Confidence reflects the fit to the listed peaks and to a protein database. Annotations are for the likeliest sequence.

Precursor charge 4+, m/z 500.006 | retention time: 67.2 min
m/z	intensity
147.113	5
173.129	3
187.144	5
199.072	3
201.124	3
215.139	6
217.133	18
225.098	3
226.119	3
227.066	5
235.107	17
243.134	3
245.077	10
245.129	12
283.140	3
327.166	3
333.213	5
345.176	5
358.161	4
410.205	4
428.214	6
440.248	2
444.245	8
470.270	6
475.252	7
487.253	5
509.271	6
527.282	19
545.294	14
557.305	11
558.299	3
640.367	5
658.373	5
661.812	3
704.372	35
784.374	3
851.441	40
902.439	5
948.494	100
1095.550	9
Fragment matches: y8 (948.494) | y7 (851.441) | y6 (704.372) | b5-18 (527.282) | FP-28 internal (217.133) | FS internal (235.107) | b5 (545.294) | FP internal (245.129) | y5 (557.305) | ED internal (245.077) | y9 (1095.550) | b4 (444.245) | y4 (470.270) | TL internal (215.139) | b6 (658.373) | TL-28 internal (187.144) | b8 (902.439) | b6-18 (640.367) | y3 (333.213) | y1 (147.113) | ED-18 internal (227.066) | b3 (345.176) | LED internal (358.161) | TV-28 internal (173.129) | y11-17^2+ (661.812) | b3-18 (327.166) | SH internal (225.098) | TV internal (201.124) | LE internal (243.134) | b2-18 (226.119)
First choice: DKTVTLEDFPFFSHSVK (high)
Theoretical neutral mass: 1995.9942 Da
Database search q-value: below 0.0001
Protein match: Autophagy-related protein 3 (SMACR_05399, A0A8S8ZMV5)
Taxon: Sordaria macrospora
Neutral mass: 1995.995 Da
Residues the ladder does not order: D1-T3, E7-D8, S15-V16

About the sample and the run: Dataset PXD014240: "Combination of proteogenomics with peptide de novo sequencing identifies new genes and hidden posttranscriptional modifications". The biological material was derived from Sordaria macrospora. Conditions of this sample: strain: R19027 (wild type); genotype: wild type; genome: PRJNA391581; material: mycelium; time: 7 days; medium: BMM liquid medium; method: trypsin digestion, pH 8. The proteins were cleaved with trypsin.